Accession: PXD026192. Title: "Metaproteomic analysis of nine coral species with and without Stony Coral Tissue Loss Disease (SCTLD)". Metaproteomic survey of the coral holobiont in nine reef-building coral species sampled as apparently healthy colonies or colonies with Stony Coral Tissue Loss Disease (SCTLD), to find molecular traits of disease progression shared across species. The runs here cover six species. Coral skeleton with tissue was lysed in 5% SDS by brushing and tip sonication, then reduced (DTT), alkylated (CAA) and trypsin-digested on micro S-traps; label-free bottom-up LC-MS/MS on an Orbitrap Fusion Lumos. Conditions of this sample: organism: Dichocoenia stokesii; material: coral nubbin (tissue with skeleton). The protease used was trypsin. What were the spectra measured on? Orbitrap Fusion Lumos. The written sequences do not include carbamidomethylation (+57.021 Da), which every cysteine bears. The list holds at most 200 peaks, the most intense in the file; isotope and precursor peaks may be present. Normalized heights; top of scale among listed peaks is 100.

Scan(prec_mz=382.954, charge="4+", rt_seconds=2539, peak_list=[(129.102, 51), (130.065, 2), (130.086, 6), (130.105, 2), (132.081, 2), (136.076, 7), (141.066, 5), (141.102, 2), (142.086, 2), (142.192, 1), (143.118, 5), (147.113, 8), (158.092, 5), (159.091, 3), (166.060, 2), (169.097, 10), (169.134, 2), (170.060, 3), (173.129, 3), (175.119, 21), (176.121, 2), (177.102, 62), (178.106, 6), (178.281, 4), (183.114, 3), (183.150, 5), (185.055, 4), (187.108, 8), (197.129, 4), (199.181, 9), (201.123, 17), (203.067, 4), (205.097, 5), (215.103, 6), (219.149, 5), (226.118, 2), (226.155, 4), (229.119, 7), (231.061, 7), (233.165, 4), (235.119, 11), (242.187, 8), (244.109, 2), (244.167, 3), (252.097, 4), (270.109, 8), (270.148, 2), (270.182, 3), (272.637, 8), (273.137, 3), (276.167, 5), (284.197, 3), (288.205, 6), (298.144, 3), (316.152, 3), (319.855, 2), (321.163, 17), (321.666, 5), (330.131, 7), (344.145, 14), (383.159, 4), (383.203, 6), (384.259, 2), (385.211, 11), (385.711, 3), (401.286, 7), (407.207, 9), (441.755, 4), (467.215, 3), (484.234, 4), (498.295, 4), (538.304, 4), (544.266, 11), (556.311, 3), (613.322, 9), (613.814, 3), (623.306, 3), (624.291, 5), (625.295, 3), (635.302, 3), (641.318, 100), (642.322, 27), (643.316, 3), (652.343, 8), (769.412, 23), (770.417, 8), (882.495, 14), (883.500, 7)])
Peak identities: y1 +R at 175.119 | y2 +T at 276.167 | y3 +M at 407.207 | y4 +H at 544.266 | y4++ at 272.637 | y5 +P at 641.318 | y5++ at 321.163 | y6 +K at 769.412 | y6++ at 385.211 | y7 +I at 882.495 | y7++ at 441.755 | y8++ +I at 498.295 | y10++ +DD at 613.322 | b2 +GF at 205.097 | y1-NH3 at 158.092 | y5-H2O at 623.306 | y5-NH3 at 624.291 | a2 at 177.102 | internal VD-CO at 187.108 | internal DI-CO at 201.123 | internal DD-CO at 203.067 | internal VD at 215.103 | internal KP at 226.155 | internal DI at 229.119 | internal DD at 231.061 | internal PH at 235.119 | internal IK at 242.187 | internal VDD at 330.131 | internal DDI at 344.145 | y1 M+1 at 176.121 | a2 M+1 at 178.106 | y4++ M+1 at 273.137 | y5++ M+1 at 321.666 | y6++ M+1 at 385.711 | y5-NH3 M+1 at 625.295 | y5 M+1 at 642.322 | y6 M+1 at 770.417 | y7 M+1 at 883.500
Peptide matches:
1. GFVDDIIKPHMTR	secure
Modifications: none | Elemental formula: C68H109N19O19S | Explained intensity: 66% | Bonds covered: 10 of 12 | Observed mass: 1527.787 Da | Order taken from the database: G1-F2